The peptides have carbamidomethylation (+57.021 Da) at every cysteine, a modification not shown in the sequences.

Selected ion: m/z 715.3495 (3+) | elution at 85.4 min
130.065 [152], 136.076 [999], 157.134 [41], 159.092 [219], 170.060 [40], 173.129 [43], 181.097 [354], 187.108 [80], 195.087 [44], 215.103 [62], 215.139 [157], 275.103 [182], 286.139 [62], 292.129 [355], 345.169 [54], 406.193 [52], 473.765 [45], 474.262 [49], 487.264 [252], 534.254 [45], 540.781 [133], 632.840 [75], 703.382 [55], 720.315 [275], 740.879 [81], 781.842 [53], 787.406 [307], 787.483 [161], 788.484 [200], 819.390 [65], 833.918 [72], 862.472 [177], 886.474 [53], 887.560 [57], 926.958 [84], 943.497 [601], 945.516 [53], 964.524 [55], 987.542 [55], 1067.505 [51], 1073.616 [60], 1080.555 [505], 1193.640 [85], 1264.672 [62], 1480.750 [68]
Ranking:
  YQWWSEALHGVSNVGPGTR: confident
Modifications: none
Calculated mass: 2143.0235 Da
Precursor error: +1.5 ppm
Explained intensity: 63%
Cleavages seen: 10 of 18
Source protein: Beta-D-xylosidase 4 (KK1_017662, A0A151T7T5)
Position in protein: 99-117
Species: Cajanus cajan
Measured neutral mass: 2143.027 Da
Stretches of unproven order: Y1-Q2, S5-E6, S12-V14, G15-R19
Labelled peaks: 136.076 imm. Y | 159.092 imm. W | 187.108 internal-VS | 195.087 internal-HG | 275.103 b2-NH3 | 292.129 b2 | 487.264 y5 | 540.781 y11++ | 632.840 y13++ | 740.879 y15++ | 787.406 y8 | 833.918 y16++ | 886.474 y9 | 926.958 y17++ | 943.497 y10 | 1080.555 y11 | 1193.640 y12 | 1264.672 y13 | 1480.750 y15

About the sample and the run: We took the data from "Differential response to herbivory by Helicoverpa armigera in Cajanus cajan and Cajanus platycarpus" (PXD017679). organism=Cajanus cajan. Sample conditions: material: leaf. For digestion, trypsin was used. Acquired on Q Exactive HF.